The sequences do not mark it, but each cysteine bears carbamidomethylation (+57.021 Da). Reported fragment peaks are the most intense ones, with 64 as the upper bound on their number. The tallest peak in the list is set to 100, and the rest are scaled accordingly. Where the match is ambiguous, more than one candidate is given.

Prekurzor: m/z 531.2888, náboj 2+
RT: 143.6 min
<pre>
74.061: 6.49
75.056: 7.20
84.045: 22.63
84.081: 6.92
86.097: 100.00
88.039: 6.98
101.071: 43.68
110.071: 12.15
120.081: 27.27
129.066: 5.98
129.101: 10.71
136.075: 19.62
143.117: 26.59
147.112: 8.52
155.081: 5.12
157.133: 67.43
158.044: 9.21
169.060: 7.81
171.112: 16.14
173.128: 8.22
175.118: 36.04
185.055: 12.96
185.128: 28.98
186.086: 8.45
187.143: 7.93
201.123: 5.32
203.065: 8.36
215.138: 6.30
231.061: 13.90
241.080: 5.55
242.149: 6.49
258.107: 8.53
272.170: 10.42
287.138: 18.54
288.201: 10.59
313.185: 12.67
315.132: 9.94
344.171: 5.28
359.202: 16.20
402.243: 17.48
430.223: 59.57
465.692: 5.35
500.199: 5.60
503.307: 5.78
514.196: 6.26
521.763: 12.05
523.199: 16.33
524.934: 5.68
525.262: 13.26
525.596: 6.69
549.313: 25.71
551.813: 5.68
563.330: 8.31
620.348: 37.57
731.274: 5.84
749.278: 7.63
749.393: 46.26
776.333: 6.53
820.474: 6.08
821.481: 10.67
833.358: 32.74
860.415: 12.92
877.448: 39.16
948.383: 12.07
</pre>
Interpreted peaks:
175.118,y1
288.201,y2
402.243,y3
549.313,y4
620.348,y5
749.393,y6
877.448,y7
185.128,b2
313.185,b3
860.415,y7-17
430.223,y7-18^2+
157.133,a2
242.149,internal IQ
258.107,internal QE
84.045,E-18 immonium
86.097,L/I immonium
101.071,Q immonium
120.081,F immonium
Likeliest peptide: AIQEAFNLR [50%]; else ALQEAFNLR [50%]
Mass alone cannot separate the I and L versions.
Neutral mass: 1060.563 Da

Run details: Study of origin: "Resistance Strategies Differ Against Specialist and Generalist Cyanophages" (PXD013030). The proteins underwent trypsin digestion. Which instrument and fragmentation? Q Exactive and HCD.